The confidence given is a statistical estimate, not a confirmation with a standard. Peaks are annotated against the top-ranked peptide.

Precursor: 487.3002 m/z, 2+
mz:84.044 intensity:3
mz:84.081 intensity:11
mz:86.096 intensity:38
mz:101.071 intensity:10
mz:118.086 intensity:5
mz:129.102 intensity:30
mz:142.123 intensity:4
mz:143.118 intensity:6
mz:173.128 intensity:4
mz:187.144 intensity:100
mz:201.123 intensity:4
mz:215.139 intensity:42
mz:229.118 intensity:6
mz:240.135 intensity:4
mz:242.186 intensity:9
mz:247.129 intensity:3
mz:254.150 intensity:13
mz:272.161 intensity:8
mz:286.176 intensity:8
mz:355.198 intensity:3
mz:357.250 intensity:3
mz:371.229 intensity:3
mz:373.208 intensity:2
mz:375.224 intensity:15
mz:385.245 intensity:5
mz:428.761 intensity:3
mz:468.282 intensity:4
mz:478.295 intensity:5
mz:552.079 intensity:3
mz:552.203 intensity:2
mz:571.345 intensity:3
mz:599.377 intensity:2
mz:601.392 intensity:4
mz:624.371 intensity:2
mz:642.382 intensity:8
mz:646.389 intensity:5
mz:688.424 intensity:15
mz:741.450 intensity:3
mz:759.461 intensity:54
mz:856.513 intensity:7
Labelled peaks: 118.086 (y1 +V), 247.129 (y2 +E), 375.224 (y3 +K), 601.392 (y5 +II), 688.424 (y6 +S), 759.461 (y7 +A), 215.139 (b2 +TL), 286.176 (b3 +A), 373.208 (b4 +S), 599.377 (b6 +II), 856.513 (b8 +KE), 428.761 (b8²⁺), 229.118 (y2-H2O), 741.450 (y7-H2O), 371.229 (y7-H2O²⁺), 355.198 (b4-H2O), 468.282 (b5-H2O), 187.144 (a2), 478.295 (prec-H2O²⁺), 173.128 (int(SI-CO)), 201.123 (int(SI)), 242.186 (int(IK)), 254.150 (int(LAS-H2O)), 272.161 (int(LAS)), 385.245 (int(LASI)), 84.044 (imm(E-H2O)), 84.081 (imm(K-NH3)), 86.096 (imm(L/I))
Assignment: TLASIIKEV, probability 0.99
Formula: C44H80N10O14
Theoretical neutral mass: 972.5855 Da
Mass error: +0.3 ppm
Intensity explained: 83%
Bonds covered: 6 of 8
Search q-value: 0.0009
Source protein: E3 ubiquitin-protein ligase UBR4 (UBR4, Q5T4S7)

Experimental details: The origin of the sample is Homo sapiens. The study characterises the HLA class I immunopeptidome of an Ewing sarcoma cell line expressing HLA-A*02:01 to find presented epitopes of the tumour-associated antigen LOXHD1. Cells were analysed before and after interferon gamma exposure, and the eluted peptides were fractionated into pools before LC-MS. Experimental condition: run type: fraction series; strain: SK-N-MC expressing HLA-A*02:01; material: cells; health: Ewing sarcoma; treatment: interferon gamma; dose: 100 IU/mL; time: 24 h; extract: HLA class I peptides (bb7.2 immunoprecipitation); fraction: 7. These peptides were analyzed without prior protease digestion. Spectra were recorded on Orbitrap Fusion using HCD fragmentation.